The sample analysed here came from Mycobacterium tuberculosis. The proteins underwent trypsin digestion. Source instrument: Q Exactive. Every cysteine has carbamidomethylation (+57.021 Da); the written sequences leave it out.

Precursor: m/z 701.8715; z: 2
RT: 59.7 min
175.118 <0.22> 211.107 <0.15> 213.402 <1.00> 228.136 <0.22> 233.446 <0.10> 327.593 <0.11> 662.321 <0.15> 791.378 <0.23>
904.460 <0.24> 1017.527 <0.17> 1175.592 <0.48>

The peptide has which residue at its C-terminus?
Arginine [R].

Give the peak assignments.
175.118: y_1 +R, 662.321: y_5, 791.378: y_6 +E, 904.460: y_7 +L, 1017.527: y_8 +L, 1175.592: y_10 +SA, 228.136: b_2 +VQ, 211.107: b_2-NH3

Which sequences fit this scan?
VQSALLEVMQER, confident

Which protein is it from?
Chaperone MoxR1 (moxR1, Q79FN7), residues 150 to 161.

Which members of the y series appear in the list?
y1, y5, y6, y7, y8 and y10.